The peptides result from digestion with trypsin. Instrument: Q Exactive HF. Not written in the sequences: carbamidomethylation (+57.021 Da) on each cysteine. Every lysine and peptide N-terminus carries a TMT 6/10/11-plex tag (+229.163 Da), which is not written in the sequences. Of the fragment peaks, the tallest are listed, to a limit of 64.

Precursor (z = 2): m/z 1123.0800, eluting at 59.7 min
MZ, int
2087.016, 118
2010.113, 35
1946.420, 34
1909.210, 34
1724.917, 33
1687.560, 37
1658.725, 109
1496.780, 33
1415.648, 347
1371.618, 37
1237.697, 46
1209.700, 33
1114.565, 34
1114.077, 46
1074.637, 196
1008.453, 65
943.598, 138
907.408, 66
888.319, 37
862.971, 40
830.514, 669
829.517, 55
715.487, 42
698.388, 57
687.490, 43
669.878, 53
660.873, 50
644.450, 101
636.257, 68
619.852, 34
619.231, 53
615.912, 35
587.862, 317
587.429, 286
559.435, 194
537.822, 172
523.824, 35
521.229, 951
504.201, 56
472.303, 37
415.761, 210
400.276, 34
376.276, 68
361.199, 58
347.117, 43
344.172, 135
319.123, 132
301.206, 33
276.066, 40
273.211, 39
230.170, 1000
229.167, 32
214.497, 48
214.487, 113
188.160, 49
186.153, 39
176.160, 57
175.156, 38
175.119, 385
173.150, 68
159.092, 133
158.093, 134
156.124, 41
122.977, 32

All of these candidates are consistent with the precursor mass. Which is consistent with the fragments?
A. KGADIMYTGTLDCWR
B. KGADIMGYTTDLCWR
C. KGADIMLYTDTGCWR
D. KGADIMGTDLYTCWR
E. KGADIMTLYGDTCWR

A
b and y ions with a match: 19 for A, 14 for B, 13 for C, 13 for D and 13 for E.

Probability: 99%
Annotated peaks:
* 230.170 = whole tag
* 521.229 = y3
* 830.514 = b4
* 175.119 = y1
* 1415.648 = y11
* 587.429 = b1
* 1074.637 = b6
* 559.435 = a1
* 943.598 = b5
* 344.172 = y2-17
* 158.093 = y1-17
* 159.092 = imm(W)
* 319.123 = CW-28 internal
* 1658.725 = y14
* 644.450 = b2
* 636.257 = y4
* 907.408 = y7
* 1008.453 = y8
* 361.199 = y2
* 698.388 = b9^2
* 504.201 = y3-17
* 619.231 = y4-17
* 669.878 = b8^2
* 660.873 = b8-18^2
* 1114.077 = prec-18^2
* 1237.697 = b7
* 347.117 = CW internal
* 687.490 = a3
* 715.487 = b3
* 276.066 = DC internal
* 862.971 = b12^2
* 1114.565 = prec-17^2
* 1724.917 = b12
* 1209.700 = a7